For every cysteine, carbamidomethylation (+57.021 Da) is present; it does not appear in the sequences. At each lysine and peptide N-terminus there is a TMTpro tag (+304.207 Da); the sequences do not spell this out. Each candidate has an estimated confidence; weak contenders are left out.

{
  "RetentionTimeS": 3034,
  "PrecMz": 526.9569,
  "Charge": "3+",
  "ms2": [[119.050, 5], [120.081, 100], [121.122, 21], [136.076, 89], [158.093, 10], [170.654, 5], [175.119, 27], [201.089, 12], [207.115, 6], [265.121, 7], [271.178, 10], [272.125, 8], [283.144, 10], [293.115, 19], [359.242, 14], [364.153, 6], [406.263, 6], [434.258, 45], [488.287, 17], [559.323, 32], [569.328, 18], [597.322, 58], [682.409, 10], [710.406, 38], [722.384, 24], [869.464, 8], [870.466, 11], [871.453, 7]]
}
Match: EYLFYAEALR
Certainty: high, 99%
Could also be: none
Modified residues: only the fixed ones; Error: +4.7 ppm; Cleavages seen: 8 of 9
Peak identities:
120.081 → F immonium
136.076 → Y immonium
158.093 → y1-NH3+
175.119 → y1+
201.089 → int(AE)
271.178 → y2-NH3+
272.125 → int(AEA)
359.242 → y3+
364.153 → int(YAE)
406.263 → a1+
434.258 → b1+
488.287 → y4+
559.323 → y5+
569.328 → a2+
597.322 → b2+
682.409 → a3+
710.406 → b3+
722.384 → y6+

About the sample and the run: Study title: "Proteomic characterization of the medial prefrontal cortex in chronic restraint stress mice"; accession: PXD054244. Sample: Mus musculus. The sample: material: medial prefrontal cortex. The peptides come from proteins digested with trypsin. The spectra were recorded on Orbitrap Fusion Lumos.